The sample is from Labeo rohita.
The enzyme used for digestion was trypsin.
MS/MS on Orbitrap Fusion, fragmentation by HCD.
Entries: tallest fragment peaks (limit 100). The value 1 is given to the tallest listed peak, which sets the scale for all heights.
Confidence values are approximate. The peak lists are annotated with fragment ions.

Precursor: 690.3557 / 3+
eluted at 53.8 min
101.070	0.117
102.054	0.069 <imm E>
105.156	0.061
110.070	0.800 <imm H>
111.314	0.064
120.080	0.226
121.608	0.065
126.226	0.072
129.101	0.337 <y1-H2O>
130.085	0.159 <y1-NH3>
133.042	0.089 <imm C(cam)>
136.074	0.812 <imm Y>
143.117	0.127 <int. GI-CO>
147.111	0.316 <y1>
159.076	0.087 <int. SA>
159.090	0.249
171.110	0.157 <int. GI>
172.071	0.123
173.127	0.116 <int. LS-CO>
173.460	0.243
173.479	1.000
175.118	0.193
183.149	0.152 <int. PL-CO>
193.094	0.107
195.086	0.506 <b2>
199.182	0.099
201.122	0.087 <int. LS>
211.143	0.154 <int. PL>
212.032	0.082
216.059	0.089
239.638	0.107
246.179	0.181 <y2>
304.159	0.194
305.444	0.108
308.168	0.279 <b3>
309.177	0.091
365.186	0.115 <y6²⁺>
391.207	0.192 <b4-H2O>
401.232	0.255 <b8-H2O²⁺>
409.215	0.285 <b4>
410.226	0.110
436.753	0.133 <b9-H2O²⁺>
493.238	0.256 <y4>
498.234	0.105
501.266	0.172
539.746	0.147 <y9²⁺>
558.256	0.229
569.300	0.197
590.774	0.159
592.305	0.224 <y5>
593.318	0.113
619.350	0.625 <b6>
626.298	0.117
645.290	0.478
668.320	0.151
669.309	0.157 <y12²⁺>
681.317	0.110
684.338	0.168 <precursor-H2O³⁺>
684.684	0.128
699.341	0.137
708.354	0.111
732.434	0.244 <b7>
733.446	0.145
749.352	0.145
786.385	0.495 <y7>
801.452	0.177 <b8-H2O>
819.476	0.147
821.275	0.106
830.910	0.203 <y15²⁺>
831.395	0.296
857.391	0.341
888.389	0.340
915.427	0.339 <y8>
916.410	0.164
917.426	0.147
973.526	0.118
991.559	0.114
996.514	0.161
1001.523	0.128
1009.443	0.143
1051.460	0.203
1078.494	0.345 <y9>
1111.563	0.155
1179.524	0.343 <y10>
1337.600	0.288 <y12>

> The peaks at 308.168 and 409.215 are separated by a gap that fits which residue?
A gap of 101.047 fits threonine (T), residue mass 101.048.

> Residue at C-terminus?
K, that is, lysine.

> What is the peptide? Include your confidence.
  HGITPLLSATYEGHVSC[+57.0215]VK 99%

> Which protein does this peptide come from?
Myotrophin (ROHU_020236, A0A498NCM4), residues 93 to 111.

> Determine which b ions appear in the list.
b2, b3, b4, b6 and b7.

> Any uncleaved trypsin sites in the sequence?
No.

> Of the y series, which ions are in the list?
y1, y2, y4, y5, y6, y7, y8, y9, y10, y12 and y15.